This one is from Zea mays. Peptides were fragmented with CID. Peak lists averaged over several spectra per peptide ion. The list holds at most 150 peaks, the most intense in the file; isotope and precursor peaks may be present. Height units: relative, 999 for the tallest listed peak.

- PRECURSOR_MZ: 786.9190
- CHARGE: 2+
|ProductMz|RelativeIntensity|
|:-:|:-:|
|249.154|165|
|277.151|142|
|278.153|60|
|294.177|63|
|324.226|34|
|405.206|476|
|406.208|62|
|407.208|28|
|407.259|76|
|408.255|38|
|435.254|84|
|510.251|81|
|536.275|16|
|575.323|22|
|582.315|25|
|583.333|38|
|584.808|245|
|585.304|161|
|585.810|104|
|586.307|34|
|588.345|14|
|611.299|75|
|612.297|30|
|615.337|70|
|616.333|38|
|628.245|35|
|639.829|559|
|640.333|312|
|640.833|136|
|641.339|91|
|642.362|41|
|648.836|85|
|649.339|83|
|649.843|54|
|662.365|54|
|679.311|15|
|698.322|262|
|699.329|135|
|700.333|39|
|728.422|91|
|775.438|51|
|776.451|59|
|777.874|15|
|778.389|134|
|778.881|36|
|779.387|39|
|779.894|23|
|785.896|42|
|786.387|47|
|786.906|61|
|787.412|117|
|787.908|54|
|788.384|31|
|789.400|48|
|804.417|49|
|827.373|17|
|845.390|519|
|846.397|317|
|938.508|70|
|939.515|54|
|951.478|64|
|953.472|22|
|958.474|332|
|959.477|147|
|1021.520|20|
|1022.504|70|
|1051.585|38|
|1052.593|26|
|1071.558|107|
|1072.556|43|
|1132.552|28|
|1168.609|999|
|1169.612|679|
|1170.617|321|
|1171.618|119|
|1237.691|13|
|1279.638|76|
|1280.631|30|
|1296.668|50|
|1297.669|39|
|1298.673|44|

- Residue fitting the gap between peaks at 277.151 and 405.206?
  The gap is 128.055, which matches glutamine (Q), residue mass 128.059.

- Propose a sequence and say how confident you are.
    YLQPIIFSTYEAK | 99%

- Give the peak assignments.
  249.154 a2; 277.151 b2; 278.153 b2 iso1; 324.226 int(PII); 405.206 b3; 406.208 b3 iso1; 407.208 b3 iso2; 510.251 y4; 536.275 y9++; 584.808 y10++; 585.304 y10++ iso1; 585.810 y10++ iso2; 586.307 y10++ iso3; 611.299 y5; 612.297 y5 iso1; 615.337 b5; 616.333 b5 iso1; 639.829 y11-H2O++; 640.333 y11-H2O++ iso1; 640.833 y11-H2O++ iso2; 641.339 y11-H2O++ iso3; 648.836 y11++; 649.339 y11++ iso1; 649.843 y11++ iso2; 698.322 y6; 699.329 y6 iso1; 700.333 y6 iso2; 728.422 b6; 778.389 precursor-NH3++; 778.881 precursor-NH3++ iso1; 779.387 precursor-NH3++ iso2; 779.894 precursor-NH3++ iso3; 786.906 precursor++; 827.373 y7-H2O; 845.390 y7; 846.397 y7 iso1; 958.474 y8; 959.477 y8 iso1; 1071.558 y9; 1072.556 y9 iso1; 1168.609 y10; 1169.612 y10 iso1; 1170.617 y10 iso2; 1171.618 y10 iso3; 1279.638 y11-NH3; 1280.631 y11-NH3 iso1; 1296.668 y11; 1297.669 y11 iso1; 1298.673 y11 iso2

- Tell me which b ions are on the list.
  b2, b3, b5 and b6.

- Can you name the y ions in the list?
  y4, y5, y6, y7, y8, y9, y10 and y11.

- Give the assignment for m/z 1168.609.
  m/z: 1168.609 | Ion: y10 | Description: the last 10 residues (PIIFSTYEAK), charge 1+

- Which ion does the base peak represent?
  m/z 1168.609 is identified as y10, representing the last 10 residues (PIIFSTYEAK), charge 1+.